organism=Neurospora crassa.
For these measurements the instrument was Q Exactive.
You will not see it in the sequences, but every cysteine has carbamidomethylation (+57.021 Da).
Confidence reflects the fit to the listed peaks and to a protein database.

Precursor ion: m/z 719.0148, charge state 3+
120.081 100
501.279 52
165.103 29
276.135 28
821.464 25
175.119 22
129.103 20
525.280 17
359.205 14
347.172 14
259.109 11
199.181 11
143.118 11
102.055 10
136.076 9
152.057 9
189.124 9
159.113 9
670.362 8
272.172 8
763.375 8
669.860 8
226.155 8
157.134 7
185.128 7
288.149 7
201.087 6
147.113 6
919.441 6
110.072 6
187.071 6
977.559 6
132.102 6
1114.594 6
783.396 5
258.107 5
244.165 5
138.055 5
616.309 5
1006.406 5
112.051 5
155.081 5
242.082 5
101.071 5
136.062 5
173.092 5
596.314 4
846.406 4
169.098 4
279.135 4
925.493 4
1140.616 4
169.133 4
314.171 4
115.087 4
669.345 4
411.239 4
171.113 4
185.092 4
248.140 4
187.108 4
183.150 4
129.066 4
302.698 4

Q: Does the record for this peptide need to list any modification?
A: Yes. Reportable: phosphorylation on S17.

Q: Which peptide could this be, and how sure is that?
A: FQALEAEGAYGVPKAPS(ph)PSR, firm, 98%

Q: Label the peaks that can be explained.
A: immonium Q = 101.071, immonium E = 102.055, immonium F = 120.081, int(GA) = 129.066, immonium Y = 136.076, int(AL-CO) = 157.134, int(AP) = 169.098, int(EA-CO) = 173.092, y1 = 175.119, int(PS) = 185.092, int(AL) = 185.128, int(EG) = 187.071, int(EA) = 201.087, int(PK) = 226.155, a2 = 248.140, int(AEG) = 258.107, b2-NH3 = 259.109, b2 = 276.135, int(ALE) = 314.171, b3 = 347.172, y3 = 359.205, y8-H3PO4++ = 411.239, y5-H3PO4 = 525.280, y6-H3PO4 = 596.314, y8-H3PO4 = 821.464, b8 = 846.406, y8 = 919.441, y10-H3PO4 = 977.559, y11-H3PO4 = 1140.616

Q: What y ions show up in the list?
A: y1, y3 and y8.

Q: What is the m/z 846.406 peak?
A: mz=846.406; ion=b8; description=the first 8 residues (FQALEAEG), charge 1+

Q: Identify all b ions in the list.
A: b2, b3 and b8.

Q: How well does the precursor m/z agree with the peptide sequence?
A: Theory gives m/z 719.0122; the error is then +3.7 ppm.